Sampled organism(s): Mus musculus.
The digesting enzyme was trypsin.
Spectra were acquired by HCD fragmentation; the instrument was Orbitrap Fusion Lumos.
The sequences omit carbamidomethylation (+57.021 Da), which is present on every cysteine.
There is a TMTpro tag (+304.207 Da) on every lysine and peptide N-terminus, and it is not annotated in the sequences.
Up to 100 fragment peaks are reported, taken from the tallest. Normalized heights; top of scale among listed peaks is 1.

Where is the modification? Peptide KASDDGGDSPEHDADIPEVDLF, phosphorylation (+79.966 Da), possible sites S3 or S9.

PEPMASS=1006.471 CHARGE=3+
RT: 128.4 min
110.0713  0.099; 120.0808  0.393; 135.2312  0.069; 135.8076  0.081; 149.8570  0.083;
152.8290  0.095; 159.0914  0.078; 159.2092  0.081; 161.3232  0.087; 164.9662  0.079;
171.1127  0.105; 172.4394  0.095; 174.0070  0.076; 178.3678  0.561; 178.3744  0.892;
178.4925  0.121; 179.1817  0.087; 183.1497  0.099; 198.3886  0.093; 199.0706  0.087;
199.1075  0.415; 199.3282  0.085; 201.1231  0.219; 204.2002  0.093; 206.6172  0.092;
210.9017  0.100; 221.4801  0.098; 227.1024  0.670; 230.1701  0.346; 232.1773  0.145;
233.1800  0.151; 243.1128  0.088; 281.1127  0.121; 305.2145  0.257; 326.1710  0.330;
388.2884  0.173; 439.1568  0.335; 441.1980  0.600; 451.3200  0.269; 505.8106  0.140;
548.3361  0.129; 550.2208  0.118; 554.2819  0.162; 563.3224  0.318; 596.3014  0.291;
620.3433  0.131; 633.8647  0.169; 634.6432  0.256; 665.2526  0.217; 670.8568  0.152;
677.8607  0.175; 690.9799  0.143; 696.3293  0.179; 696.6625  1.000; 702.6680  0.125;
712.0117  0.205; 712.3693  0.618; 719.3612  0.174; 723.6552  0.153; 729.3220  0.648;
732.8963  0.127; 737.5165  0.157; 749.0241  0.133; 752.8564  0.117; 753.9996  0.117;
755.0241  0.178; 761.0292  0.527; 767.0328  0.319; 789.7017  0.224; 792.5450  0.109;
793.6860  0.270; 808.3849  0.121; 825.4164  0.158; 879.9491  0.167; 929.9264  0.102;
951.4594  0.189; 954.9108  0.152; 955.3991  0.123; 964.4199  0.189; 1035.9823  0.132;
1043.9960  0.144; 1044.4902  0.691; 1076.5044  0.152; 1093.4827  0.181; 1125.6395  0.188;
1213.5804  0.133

Assigned site S9: KASDDGGDS(ph)PEHDADIPEVDLF. Supporting ion data: b5^2+ at 563.3224, b8^2+ at 677.8607 and b5 at 1125.6395. Fit: S9, not S3.

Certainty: firm
Annotation: [(110.0713, "H immonium"), (120.0808, "F immonium"), (305.2145, "whole tag"), (326.1710, "internal DIP"), (439.1568, "internal HDAD"), (441.1980, "internal PEVD"), (505.8106, "b4^2+"), (554.2819, "internal PEVDL"), (563.3224, "b5^2+"), (620.3433, "b7^2+"), (665.2526, "internal PEHDAD"), (677.8607, "b8^2+"), (712.3693, "b9-H3PO4^2+"), (719.3612, "y6"), (737.5165, "b1"), (825.4164, "b11-H3PO4^2+"), (951.4594, "b13-H3PO4^2+"), (955.3991, "y18-H3PO4^2+"), (1044.4902, "b15-H3PO4^2+"), (1093.4827, "b15^2+"), (1125.6395, "b5")]